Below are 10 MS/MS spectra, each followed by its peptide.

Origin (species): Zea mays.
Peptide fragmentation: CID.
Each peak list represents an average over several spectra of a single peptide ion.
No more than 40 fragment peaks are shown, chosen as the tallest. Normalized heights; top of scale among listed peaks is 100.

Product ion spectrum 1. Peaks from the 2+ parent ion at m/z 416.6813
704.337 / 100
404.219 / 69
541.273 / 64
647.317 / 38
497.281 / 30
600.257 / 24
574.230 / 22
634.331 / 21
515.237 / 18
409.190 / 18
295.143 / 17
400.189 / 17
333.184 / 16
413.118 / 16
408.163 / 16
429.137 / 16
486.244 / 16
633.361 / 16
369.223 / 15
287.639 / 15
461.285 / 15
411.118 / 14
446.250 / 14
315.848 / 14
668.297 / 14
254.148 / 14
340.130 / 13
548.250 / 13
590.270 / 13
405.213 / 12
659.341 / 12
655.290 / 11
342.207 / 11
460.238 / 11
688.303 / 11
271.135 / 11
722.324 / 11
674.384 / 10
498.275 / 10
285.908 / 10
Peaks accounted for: {"y3": 333.184, "y4": 404.219, "y5": 541.273, "y5(2+)": 271.135, "b3": 429.137, "y6-17": 655.290, "b3-18": 411.118, "prec-17(2+)": 408.163}
Candidate: C(cam)MHAASR (confidence 99%)
Formula: C31H53N13O10S2

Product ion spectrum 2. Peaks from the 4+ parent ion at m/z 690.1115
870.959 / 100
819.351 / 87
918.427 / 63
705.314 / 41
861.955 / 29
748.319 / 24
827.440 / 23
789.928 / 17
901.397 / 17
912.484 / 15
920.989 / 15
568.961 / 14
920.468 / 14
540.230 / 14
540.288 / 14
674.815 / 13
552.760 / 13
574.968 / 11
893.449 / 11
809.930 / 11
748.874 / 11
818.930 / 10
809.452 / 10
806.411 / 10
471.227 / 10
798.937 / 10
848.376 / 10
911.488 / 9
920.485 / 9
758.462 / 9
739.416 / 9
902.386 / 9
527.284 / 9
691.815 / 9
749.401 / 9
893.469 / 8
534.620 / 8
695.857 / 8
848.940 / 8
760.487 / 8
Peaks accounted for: {"y8": 758.462, "y16(2+)": 798.937, "y17(2+)": 827.440, "y18(2+)": 870.959, "y19(2+)": 920.485, "b5": 471.227, "b7": 705.314, "b8": 819.351, "b9": 918.427, "y15-18(2+)": 739.416, "y16-18(2+)": 789.928, "y17-17(2+)": 818.930, "y18-18(2+)": 861.955, "y19-18(2+)": 911.488, "b6-18": 540.230, "b9-17": 901.397, "b9-17 isotope": 902.386, "y19(2+) isotope": 920.989}
Candidate: APQSSSFNVVSGTSMATPHITGVAALVK (confidence 90%)
Formula: C120H197N33O39S

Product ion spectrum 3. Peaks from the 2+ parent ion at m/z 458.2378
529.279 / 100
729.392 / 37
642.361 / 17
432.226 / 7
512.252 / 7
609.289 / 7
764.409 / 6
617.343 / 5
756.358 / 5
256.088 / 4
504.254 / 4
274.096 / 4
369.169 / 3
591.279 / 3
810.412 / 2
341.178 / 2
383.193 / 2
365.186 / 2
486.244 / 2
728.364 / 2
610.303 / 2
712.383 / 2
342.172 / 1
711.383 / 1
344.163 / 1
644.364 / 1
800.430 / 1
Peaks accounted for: {"y3": 432.226, "y4": 529.279, "y5": 642.361, "y6": 729.392, "y7": 800.430, "b3": 274.096, "y2-17": 344.163, "y4-17": 512.252, "y6-18": 711.383, "b3-18": 256.088, "b4-18": 369.169}
Candidate: DASLPAWR (confidence 99%)
Formula: C41H62N12O12

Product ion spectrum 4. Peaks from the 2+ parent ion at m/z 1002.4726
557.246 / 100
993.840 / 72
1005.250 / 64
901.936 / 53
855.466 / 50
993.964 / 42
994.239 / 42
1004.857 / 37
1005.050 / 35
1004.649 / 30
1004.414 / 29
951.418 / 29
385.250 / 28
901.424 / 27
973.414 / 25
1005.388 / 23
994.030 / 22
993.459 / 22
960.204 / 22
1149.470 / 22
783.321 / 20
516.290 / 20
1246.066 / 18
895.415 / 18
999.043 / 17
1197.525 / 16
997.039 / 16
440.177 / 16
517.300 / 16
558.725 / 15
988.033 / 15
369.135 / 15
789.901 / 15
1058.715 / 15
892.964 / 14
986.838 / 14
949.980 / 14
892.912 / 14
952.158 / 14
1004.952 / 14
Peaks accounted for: {"y3": 385.250, "y4": 516.290, "y7": 855.466, "y16(2+)": 901.424, "b6": 557.246, "b11": 1149.470, "y16-17(2+)": 892.912, "b4-18": 369.135, "b5-18": 440.177, "prec-18(2+)": 993.459, "prec-17(2+)": 993.964, "y16(2+) isotope": 901.936}
Candidate: DSPSAVSDENFPEIMPIR (confidence 90%)
Formula: C86H134N22O31S

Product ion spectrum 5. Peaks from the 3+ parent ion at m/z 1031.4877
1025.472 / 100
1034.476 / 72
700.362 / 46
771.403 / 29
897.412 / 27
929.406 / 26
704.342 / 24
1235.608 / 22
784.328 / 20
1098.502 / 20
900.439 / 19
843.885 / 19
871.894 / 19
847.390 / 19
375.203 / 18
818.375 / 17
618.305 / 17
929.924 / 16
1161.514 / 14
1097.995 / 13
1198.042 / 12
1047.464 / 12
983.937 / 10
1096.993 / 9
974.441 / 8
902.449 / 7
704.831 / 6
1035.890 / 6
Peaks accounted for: {"y3": 375.203, "y6": 700.362, "y7": 771.403, "y8": 900.439, "y17(2+)": 871.894, "y18(2+)": 929.406, "y20(2+)": 1034.476, "y21(2+)": 1098.502, "b8": 784.328, "b9": 897.412, "b10": 1025.472, "b12": 1235.608, "b12(2+)": 618.305, "b16(2+)": 818.375, "b21(2+)": 1047.464, "b22(2+)": 1096.993, "b23(2+)": 1161.514, "b20-17(2+)": 974.441, "y18(2+) isotope": 929.924}
Candidate: AMAHNTSALQPIN(deam)GPMGGSQEVEAPLDPMK (confidence 90%)
Formula: C130H210N36O45S3

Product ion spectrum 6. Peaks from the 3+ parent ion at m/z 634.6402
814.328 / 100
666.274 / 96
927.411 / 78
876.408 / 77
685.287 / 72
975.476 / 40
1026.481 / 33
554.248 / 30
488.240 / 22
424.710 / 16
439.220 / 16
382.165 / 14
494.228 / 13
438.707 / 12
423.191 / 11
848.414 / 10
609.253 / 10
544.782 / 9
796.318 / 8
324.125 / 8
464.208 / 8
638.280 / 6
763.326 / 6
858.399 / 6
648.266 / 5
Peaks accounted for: {"y3": 439.220, "y4": 554.248, "y5": 685.287, "y6": 814.328, "y7": 927.411, "y7(2+)": 464.208, "y8": 1026.481, "b3": 324.125, "b4": 423.191, "b5": 494.228, "b6": 609.253, "b7": 666.274, "b8": 763.326, "b8(2+)": 382.165, "b9": 876.408, "b9(2+)": 438.707, "b10": 975.476, "b10(2+)": 488.240, "b11(2+)": 544.782, "y6-18": 796.318, "b7-18": 648.266, "b9-18": 858.399, "a7": 638.280, "a9": 848.414}
Candidate: DHAVAN(deam)GPIVLEMDTYR (confidence 99%)
Formula: C82H128N22O28S

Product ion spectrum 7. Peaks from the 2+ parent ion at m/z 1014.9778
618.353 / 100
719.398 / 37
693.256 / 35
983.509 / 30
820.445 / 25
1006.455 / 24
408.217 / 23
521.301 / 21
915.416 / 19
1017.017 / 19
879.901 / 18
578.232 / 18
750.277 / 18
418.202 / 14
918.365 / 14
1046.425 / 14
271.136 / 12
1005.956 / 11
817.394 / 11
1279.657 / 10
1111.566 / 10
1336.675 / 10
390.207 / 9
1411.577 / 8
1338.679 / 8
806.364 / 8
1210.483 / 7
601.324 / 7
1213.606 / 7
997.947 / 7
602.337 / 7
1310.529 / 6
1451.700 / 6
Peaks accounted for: {"y3": 408.217, "y4": 521.301, "y5": 618.353, "y6": 719.398, "y7": 820.445, "y8": 983.509, "y9": 1111.566, "y11": 1279.657, "y12": 1336.675, "y13": 1451.700, "y14(2+)": 806.364, "y15(2+)": 879.901, "y16(2+)": 915.416, "b3": 271.136, "b4": 418.202, "b5": 578.232, "b6": 693.256, "b7": 750.277, "b9": 918.365, "b10": 1046.425, "b12": 1310.529, "b13": 1411.577, "y3-18": 390.207, "y5-17": 601.324, "prec-18(2+)": 1005.956, "prec-17(2+)": 1006.455}
Candidate: AQAFC(cam)DGPAQYTTPINFK (confidence 99%)
Formula: C91H133N23O28S

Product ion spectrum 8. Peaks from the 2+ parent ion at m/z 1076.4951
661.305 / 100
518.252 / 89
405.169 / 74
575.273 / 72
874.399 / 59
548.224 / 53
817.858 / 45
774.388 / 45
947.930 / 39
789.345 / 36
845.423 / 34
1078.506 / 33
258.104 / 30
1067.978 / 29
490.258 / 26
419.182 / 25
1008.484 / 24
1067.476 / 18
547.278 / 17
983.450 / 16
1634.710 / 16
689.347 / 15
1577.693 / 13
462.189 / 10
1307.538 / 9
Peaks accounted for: {"y3": 419.182, "y4": 548.224, "y5": 661.305, "y6": 774.388, "y7": 845.423, "y8": 1008.484, "y13": 1577.693, "y13(2+)": 789.345, "y14": 1634.710, "y14(2+)": 817.858, "y15(2+)": 874.399, "y16(2+)": 947.930, "y17(2+)": 983.450, "b3": 258.104, "b4": 405.169, "b5": 518.252, "b6": 575.273, "b12": 1307.538, "a5": 490.258, "a6": 547.278, "prec-18(2+)": 1067.476, "prec-18(2+) isotope": 1067.978}
Candidate: DAAFLGPDDNQYAILEEDR (confidence 99%)
Formula: C93H138N24O35

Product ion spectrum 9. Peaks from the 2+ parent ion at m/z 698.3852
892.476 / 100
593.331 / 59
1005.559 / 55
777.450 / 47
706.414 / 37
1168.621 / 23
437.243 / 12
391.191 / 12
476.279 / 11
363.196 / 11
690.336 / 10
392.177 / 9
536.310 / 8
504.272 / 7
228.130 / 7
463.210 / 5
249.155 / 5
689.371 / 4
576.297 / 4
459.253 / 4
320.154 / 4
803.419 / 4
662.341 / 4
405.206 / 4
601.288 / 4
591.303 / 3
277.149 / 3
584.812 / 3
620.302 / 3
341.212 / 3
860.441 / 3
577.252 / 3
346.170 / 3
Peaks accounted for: {"y3": 437.243, "y4": 536.310, "y5": 593.331, "y6": 706.414, "y7": 777.450, "y8": 892.476, "y9": 1005.559, "y10": 1168.621, "y10(2+)": 584.812, "b3": 228.130, "b4": 391.191, "b5": 504.272, "b7": 690.336, "b8": 803.419, "b9": 860.441, "b6-18": 601.288, "a4": 363.196, "a5": 476.279, "a7": 662.341, "prec-18(2+)": 689.371, "int(YL-28)": 249.155, "int(YL)": 277.149, "int(GVY)": 320.154, "int(ALGV)": 341.212, "int(YLD)": 392.177, "int(YLDA)": 463.210}
Candidate: AGVYLDALGVYVR (confidence 99%)
Formula: C65H102N16O18

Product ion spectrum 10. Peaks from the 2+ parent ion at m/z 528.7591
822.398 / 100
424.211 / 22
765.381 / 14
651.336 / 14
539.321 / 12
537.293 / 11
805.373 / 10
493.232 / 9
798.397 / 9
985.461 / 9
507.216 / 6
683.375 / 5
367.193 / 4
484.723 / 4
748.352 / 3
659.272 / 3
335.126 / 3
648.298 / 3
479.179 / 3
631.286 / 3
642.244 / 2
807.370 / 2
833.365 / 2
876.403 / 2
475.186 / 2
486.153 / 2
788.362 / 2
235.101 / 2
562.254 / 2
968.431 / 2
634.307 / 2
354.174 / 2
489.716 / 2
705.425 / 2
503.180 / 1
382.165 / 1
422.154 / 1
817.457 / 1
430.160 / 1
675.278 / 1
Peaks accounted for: {"y3": 367.193, "y4": 424.211, "y5": 537.293, "y6": 651.336, "y7": 765.381, "y8": 822.398, "y9": 985.461, "y9(2+)": 493.232, "b2": 235.101, "y6-17": 634.307, "y7-17": 748.352, "y8-17": 805.373, "y9-17": 968.431, "y9-17(2+)": 484.723, "b5-17": 503.180, "int(YGN)": 335.126}
Candidate: AYGNNIGGYK (confidence 99%)
Formula: C47H69N13O15